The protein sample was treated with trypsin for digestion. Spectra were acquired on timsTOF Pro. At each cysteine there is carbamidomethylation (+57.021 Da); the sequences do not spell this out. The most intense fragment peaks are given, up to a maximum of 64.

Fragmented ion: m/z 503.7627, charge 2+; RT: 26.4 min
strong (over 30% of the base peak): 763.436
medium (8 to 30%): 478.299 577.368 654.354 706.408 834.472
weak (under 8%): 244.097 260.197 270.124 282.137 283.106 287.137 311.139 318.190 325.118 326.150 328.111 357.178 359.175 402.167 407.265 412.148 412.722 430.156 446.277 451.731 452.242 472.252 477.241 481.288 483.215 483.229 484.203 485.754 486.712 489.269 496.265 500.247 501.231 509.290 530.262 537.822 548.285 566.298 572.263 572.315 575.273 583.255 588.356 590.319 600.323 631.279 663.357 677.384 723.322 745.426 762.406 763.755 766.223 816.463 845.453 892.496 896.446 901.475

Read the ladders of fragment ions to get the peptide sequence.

The precursor at m/z 503.7627 with charge 2+ has a neutral mass of 1005.511 Da.

The y series is read from the C-terminus and starts from water plus a proton (19.018):
y2 260.197: +241.179 = a gap that fits K + L/I (order open)
y3 407.265: +147.068 = F
y4 478.299: +71.034 = A
y5 577.368: +99.069 = V
y6 706.408: +129.040 = E
y7 763.436: +57.028 = G
y8 834.472: +71.036 = A
Last y ion to whole peptide (MH+): 172.05 = a gap that fits D + G (order open)

b series from the N-terminal end, starting value H+ (1.007):
b 244.097: +243.090 = a gap that fits D + Q, or E + N, or G + W (order open)
b 430.156: +186.059 = a gap that fits A + D, or E + G (order open)

Together the steps give <gap 172.05>AGEVAF<gap 241.179>, with each open stretch written as its mass.

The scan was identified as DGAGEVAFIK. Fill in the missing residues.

DG weighs 172.048, for the gap of 172.05.
IK weighs 241.179, for the gap of 241.179.
Its calculated mass is 1005.513 Da, and the precursor gives 1005.511.

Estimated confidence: secure
Peaks accounted for: 260.197 is y2 +IK, 407.265 is y3 +F, 478.299 is y4 +A, 577.368 is y5 +V, 706.408 is y6 +E, 763.436 is y7 +G, 834.472 is y8 +A, 244.097 is b3 +DGA, 430.156 is b5 +GE, 745.426 is y7-H2O, 816.463 is y8-H2O, 283.106 is b4-H2O, 412.148 is b5-H2O, 357.178 is AGEV internal